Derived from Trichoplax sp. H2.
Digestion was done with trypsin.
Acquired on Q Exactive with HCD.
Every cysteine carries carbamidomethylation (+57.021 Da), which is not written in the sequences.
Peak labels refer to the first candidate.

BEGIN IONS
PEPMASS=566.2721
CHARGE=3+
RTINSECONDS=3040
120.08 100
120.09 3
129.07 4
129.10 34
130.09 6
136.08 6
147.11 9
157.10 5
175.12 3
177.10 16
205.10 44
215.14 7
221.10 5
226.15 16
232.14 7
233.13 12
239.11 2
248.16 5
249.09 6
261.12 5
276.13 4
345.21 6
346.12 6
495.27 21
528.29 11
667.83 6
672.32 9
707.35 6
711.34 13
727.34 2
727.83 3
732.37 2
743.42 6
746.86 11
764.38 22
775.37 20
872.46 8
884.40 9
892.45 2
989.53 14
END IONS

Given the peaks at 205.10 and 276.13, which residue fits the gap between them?
It works out to 71.03, which fits alanine (A) (residue mass 71.04).

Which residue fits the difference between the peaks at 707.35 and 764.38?
Between the peaks lies a gap of 57.03, matching glycine (G), for which the residue mass is 57.02.

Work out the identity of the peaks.
y1 +K: 147.11
y2 +T: 248.16
y7: 707.35
y8 +G: 764.38
y10 +PK: 989.53
y10^2: 495.27
y13^2 +TED: 667.83
y14^2 +S: 711.34
y15^2 +A: 746.86
y16^2 +G: 775.37
b2 +FG: 205.10
b3 +A: 276.13
y1-H2O: 129.10
y1-NH3: 130.09
a2: 177.10
int GA: 129.07
int PK: 226.15
int TED: 346.12
imm(F): 120.08

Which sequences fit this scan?
* FGASTEDPKGPSSSTTK | secure, 99%